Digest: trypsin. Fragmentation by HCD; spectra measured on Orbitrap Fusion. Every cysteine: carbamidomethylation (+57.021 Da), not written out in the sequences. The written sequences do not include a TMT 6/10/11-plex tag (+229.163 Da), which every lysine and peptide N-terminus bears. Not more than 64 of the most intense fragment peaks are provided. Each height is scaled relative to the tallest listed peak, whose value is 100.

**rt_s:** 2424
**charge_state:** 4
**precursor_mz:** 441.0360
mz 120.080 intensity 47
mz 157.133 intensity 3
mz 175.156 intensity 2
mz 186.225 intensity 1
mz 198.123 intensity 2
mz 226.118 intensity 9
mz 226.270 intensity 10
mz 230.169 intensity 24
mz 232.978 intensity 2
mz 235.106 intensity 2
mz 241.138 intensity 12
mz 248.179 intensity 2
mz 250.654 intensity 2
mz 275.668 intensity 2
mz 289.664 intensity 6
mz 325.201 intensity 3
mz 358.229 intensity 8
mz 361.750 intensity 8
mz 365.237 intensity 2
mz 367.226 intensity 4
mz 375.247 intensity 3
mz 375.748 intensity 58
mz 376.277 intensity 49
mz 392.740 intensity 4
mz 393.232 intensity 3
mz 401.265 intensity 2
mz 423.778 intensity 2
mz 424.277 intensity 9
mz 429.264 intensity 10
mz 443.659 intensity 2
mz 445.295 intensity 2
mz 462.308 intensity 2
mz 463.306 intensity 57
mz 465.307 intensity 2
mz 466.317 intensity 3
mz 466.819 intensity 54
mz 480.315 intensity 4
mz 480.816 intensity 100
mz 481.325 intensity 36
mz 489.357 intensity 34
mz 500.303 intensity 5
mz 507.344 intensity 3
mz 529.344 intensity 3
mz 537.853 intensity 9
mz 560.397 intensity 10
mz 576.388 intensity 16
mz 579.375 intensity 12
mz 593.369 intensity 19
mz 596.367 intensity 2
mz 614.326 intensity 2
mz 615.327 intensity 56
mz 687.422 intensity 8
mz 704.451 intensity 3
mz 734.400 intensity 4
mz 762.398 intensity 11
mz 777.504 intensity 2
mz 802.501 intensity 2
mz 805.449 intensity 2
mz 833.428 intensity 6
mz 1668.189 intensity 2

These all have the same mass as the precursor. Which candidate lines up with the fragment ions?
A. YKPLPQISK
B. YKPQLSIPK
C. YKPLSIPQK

Answer: A

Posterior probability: 0.99
Explained peaks:
198.123	internal PQ-CO
226.118	internal PQ
230.169	whole tag
365.237	a1
375.748	b2^2
376.277	y1
392.740	y5-NH3^2
393.232	b1
424.277	b3^2
445.295	y2-H2O
463.306	y2
480.816	b4^2
529.344	b5^2
576.388	y3
593.369	b6^2
687.422	y4-NH3
704.451	y4